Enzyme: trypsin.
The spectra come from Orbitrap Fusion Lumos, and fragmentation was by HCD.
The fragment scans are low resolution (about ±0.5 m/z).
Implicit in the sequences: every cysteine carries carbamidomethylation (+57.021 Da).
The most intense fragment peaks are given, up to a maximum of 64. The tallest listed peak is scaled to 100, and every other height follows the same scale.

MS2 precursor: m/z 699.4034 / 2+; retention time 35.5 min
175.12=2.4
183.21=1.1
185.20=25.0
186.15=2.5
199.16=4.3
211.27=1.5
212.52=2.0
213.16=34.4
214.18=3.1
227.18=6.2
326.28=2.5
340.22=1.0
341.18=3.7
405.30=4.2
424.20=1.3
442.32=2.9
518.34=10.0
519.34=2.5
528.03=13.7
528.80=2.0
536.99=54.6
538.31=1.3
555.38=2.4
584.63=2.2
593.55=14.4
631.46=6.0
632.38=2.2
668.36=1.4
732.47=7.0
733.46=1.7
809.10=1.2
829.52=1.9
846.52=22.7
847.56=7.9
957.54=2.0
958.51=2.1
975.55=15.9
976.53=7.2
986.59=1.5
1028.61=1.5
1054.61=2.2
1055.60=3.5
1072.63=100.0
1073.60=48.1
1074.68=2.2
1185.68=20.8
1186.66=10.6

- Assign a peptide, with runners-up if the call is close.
  VILPENTILTER
Confidence in the match: 99%

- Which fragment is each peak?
  175.12 = y1 | 518.34 = y4 | 631.46 = y5 | 732.47 = y6 | 846.52 = y7 | 975.55 = y8 | 1072.63 = y9 | 536.99 = y9++ | 1185.68 = y10 | 593.55 = y10++ | 213.16 = b2 | 326.28 = b3 | 829.52 = y7-NH3 | 957.54 = y8-H2O | 958.51 = y8-NH3 | 1054.61 = y9-H2O | 1055.60 = y9-NH3 | 528.03 = y9-H2O++ | 185.20 = a2 | 519.34 = y4 M+1 | 632.38 = y5 M+1 | 733.46 = y6 M+1 | 847.56 = y7 M+1 | 1073.60 = y9 M+1 | 1186.66 = y10 M+1

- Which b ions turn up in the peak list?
  b2 and b3.

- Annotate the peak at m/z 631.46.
  The annotation at m/z 631.46 is y5, which stands for the last 5 residues (ILTER), charge 1+.

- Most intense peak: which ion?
  For m/z 1072.63, the assignment is y9: the last 9 residues (PENTILTER), charge 1+.

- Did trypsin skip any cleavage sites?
  No.